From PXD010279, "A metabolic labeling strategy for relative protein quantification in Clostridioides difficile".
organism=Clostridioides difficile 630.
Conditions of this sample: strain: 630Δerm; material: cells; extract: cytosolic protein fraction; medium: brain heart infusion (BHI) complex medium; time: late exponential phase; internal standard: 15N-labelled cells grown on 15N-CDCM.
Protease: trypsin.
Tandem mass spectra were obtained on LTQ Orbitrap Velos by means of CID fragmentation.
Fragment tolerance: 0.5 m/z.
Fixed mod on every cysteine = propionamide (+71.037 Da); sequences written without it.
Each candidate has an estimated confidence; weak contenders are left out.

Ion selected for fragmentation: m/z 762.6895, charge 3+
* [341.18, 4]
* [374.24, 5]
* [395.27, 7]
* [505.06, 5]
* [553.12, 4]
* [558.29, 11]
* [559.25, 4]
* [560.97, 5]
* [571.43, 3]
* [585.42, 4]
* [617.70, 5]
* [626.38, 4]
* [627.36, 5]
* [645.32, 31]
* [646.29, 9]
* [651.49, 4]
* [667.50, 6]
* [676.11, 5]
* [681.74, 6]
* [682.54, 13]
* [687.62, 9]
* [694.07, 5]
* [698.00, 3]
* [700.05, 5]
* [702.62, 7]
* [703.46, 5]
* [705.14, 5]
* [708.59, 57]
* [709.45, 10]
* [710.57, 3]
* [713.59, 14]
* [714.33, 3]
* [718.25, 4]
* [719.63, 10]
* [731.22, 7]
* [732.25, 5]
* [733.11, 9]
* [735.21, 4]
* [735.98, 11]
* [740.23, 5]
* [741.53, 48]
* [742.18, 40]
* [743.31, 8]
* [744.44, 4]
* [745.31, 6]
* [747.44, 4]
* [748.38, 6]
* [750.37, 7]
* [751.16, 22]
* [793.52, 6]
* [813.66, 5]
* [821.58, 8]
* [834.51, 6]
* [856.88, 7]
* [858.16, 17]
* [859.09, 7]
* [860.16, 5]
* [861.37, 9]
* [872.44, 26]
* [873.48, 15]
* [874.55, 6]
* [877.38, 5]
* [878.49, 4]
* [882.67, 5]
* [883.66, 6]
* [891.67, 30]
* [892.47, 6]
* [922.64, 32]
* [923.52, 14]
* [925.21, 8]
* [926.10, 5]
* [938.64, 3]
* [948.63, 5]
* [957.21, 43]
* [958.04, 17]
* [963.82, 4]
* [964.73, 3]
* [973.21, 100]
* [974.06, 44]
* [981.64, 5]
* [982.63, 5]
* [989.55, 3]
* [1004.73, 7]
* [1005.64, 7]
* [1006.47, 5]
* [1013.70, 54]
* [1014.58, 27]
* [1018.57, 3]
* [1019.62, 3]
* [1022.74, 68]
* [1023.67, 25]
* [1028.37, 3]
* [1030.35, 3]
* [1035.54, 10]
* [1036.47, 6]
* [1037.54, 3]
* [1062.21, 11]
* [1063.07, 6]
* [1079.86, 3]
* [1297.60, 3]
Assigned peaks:
y16++	1013.70
y15++	957.21
y5	645.32
y14++	891.67
y7	872.44
y7 13C	873.48
y11++	713.59
y17++	1062.21
y4	558.29
y8	1035.54
b7	861.37
y5 13C	646.29
b13++	821.58
y3	395.27
y13++	834.51
b6	748.38
y8 13C	1036.47
b3	374.24
y4 13C	559.25
y10	1297.60
b8	989.55
Match: YPLMNEIKDM[+15.9949]YLNSYYGR
Assignment confidence: firm, 99%
Other candidates: none
Molecular formula: C103H152N24O31S2 | Bonds covered: 13 of 17 | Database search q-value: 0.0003 | Observed mass: 2285.047 Da